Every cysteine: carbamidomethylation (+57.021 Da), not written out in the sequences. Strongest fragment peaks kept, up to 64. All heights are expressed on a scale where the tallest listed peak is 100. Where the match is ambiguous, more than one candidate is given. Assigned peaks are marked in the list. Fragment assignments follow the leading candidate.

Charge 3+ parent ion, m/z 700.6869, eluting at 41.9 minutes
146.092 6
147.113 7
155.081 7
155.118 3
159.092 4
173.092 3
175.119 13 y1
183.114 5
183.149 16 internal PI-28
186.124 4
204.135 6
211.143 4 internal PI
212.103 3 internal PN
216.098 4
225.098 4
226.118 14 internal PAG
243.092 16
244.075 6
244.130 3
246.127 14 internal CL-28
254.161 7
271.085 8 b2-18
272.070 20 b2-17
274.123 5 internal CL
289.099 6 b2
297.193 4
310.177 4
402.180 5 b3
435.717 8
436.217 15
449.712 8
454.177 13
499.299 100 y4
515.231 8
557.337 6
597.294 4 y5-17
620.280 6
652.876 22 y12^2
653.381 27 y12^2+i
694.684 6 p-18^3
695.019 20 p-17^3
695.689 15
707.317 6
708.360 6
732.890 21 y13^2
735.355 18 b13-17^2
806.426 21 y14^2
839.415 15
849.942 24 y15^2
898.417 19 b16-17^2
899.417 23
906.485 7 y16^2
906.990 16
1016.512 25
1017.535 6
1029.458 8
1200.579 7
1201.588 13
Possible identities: {"QCLSFCPAGVPIRDPNIR": "fairly high"}
Modified residues: only the fixed ones
Calculated monoisotopic mass: 2099.0404 Da
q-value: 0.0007
Protein match: Lymphocyte antigen 6C1 (Ly6c1, P0CW02)
Position in protein: 73-90
Order not fixed by the main ion series: Q1-C2, P7-D14, P15-I17

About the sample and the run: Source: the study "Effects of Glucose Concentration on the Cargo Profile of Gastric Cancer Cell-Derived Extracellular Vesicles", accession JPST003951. Sample source (organism): Mus musculus. Conditions of this sample: strain: GAN-KP gastric cancer cells; material: extracellular vesicles from conditioned medium. Digested with trypsin. Measurements were performed with Q Exactive as the instrument.